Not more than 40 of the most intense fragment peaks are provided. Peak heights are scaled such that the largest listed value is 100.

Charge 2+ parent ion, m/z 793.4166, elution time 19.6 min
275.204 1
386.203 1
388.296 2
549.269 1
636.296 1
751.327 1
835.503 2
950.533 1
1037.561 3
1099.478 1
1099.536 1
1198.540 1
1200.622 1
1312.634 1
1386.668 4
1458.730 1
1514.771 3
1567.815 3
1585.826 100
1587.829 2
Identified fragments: 275.204: y2 +KK, 388.296: y3 +I, 835.503: y7, 950.533: y8 +D, 1037.561: y9 +S, 1200.622: y10 +Y, 1386.668: y12 +AD, 1514.771: y13 +K, 386.203: b4, 549.269: b5 +Y, 636.296: b6 +S, 751.327: b7 +D, 1099.478: b10 +YNA, 1198.540: b11 +V, 1585.826: precursor
Proposed peptide: AKADYSDYNAVIKK (firm)
Modifications: none
Molecular formula: C71H112N18O23
Calculated monoisotopic mass: 1584.8148 Da
Mass error: +2.4 ppm
Matched intensity: 94%
Bonds covered: 9 of 13
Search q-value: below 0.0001
Source protein: Hypothetical lipoprotein (Fjoh_2342, A5FHF7)
Protein's organism: Flavobacterium johnsoniae
Stretches of unproven order: A3-D4, Y8-A10

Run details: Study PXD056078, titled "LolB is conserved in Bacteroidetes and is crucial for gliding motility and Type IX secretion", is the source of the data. Taxon: Flavobacterium johnsoniae. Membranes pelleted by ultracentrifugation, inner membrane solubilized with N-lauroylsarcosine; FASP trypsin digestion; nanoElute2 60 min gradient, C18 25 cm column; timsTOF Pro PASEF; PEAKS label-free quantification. Digested with trypsin. Run on timsTOF Pro.